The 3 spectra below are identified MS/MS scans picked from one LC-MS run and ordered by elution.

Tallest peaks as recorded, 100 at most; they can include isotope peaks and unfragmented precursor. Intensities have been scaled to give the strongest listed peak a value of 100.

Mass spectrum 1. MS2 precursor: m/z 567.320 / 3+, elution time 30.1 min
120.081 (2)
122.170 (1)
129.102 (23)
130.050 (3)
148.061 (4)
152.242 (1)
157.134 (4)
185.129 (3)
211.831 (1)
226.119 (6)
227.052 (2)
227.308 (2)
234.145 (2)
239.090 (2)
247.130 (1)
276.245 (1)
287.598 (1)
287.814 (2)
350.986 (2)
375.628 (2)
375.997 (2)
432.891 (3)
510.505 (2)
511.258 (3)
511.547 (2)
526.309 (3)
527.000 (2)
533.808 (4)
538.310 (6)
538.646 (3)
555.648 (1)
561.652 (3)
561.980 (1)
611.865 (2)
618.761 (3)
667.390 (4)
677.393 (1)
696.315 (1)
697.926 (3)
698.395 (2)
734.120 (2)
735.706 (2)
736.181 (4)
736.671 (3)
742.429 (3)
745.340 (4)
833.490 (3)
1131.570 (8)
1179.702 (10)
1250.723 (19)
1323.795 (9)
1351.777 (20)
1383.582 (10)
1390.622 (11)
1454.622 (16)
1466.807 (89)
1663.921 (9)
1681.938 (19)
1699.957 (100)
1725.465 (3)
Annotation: 157.134 a(2)+, 185.129 b(2)+, 234.145 y(2)+, 533.808 b(10)++, 561.652 p-NH3+++, 667.390 b(13)-H2O++, 1179.702 b(11)+, 1250.723 b(12)+, 1351.777 b(13)+, 1466.807 b(14)+
ID: AIRQRSLGPSLATDKS 0.90
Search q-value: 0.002 | Taxon: Homo sapiens

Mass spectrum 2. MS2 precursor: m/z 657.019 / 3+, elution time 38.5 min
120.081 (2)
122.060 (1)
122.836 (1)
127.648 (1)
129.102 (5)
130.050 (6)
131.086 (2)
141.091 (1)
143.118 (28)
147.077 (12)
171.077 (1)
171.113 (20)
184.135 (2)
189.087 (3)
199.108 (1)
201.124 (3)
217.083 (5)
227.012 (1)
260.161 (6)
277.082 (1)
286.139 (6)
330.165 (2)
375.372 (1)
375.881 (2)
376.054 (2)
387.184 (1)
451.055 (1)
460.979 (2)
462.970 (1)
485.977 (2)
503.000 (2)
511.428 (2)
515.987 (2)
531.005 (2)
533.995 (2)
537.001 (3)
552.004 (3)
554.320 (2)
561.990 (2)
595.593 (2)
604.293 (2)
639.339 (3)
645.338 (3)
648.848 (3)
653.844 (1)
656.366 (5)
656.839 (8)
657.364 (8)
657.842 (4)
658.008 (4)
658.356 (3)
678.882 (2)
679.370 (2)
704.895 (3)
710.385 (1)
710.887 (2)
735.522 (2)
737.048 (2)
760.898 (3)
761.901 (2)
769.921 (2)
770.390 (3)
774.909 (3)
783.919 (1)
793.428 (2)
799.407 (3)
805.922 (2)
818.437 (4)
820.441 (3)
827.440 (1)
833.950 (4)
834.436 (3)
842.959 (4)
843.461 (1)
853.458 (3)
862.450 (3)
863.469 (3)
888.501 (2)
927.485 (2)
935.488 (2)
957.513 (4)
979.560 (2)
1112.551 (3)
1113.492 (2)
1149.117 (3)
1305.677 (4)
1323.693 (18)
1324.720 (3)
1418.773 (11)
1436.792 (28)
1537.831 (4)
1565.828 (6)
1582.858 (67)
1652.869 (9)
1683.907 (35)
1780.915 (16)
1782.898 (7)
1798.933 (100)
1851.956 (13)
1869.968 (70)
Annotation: 130.050 y(1)-NH3+, 143.118 a(2)+, 147.077 y(1)+, 171.113 b(2)+, 189.087 internal DT-CO, 199.108 internal TP, 217.083 internal DT, 260.161 y(2)+, 286.139 b(3)+, 330.165 internal SEL, 387.184 b(4)+, 604.293 y(5)+, 678.882 y(11)++, 833.950 y(14)-NH3++, 935.488 y(16)++, 1565.828 y(13)-NH3+, 1582.858 y(13)+, 1683.907 y(14)+, 1780.915 y(15)-H2O+, 1798.933 y(15)+, 1851.956 y(16)-H2O+, 1869.968 y(16)+
ID: VADTPENLRLKQQSELQ 0.99
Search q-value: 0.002 | Taxon: Homo sapiens

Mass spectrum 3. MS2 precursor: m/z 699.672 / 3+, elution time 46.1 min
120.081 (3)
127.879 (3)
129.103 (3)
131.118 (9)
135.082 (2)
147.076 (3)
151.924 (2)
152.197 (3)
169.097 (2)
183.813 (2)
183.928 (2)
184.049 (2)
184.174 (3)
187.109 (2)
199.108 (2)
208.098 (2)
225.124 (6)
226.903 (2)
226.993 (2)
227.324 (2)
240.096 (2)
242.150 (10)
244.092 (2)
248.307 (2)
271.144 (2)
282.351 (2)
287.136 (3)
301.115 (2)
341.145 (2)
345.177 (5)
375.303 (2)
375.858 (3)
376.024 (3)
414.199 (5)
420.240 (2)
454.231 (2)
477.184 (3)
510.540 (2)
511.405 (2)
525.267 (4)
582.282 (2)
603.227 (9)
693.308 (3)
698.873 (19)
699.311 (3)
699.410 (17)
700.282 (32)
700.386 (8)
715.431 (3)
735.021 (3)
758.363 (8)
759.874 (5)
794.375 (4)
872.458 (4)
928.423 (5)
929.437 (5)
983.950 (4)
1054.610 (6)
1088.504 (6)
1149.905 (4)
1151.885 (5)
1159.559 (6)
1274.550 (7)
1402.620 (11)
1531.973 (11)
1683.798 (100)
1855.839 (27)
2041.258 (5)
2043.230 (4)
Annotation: 120.081 Imm-F, 169.097 internal PA, 225.124 b(2)-NH3+, 242.150 b(2)+, 244.092 internal QD, 301.115 internal QGD, 341.145 internal GDPA, 414.199 b(4)+, 525.267 internal PALQD, 582.282 b(6)+, 693.308 y(12)-NH3++, 758.363 y(13)++, 928.423 y(17)++, 983.950 y(18)-NH3++, 1088.504 y(9)+, 1159.559 y(10)+, 1274.550 y(11)+, 1402.620 y(12)+, 1683.798 y(15)+, 1855.839 y(17)+
ID: LQGDPALQDAGDSSRKEYF 0.90
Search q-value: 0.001 | Taxon: Homo sapiens

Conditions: Organism: Homo sapiens. Conditions of this sample: strain: SU-DIPG35; material: cultured cells; health: diffuse intrinsic pontine glioma; medium: tumor stem medium; extract: HLA-A2 peptide pull-down (BB7.2); method: Q Exactive Plus, nanoLC-MS/MS DDA. Protease digestion: not performed.